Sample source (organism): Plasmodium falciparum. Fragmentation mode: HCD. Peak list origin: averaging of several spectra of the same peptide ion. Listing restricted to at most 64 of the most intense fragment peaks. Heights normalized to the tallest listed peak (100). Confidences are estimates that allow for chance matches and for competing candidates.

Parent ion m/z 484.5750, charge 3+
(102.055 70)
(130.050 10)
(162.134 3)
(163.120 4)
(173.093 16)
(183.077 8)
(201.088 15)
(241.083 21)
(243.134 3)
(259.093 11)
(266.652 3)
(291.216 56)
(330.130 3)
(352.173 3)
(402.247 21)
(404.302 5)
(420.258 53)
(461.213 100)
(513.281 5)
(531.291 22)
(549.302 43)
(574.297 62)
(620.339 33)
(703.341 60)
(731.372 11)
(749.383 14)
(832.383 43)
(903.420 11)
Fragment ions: y1+ = 291.216 | y2+ = 420.258 | y3+ = 549.302 | y4+ = 620.339 | y5+ = 749.383 | b3+ = 461.213 | b4+ = 574.297 | b5+ = 703.341 | b6+ = 832.383 | b7+ = 903.420 | y2-H2O+ = 402.247 | y3-H2O+ = 531.291 | y5-H2O+ = 731.372 | internal-EA-CO = 173.093 | internal-EA-H2O = 183.077 | internal-EA = 201.088 | internal-EE-H2O = 241.083 | internal-IE = 243.134 | internal-EE = 259.093 | internal-EEA = 330.130 | imm. E = 102.055
Best hit: [+144.1021]-NSDIEEAEEK[+144.1021] (99%)
PTMs: an iTRAQ 4-plex tag on the N-terminus and an iTRAQ 4-plex tag on K10
Elemental formula: C54[13C]6H98N14[15N]2O25
Intensity explained: 95%
Backbone bonds with an ion: 7 of 9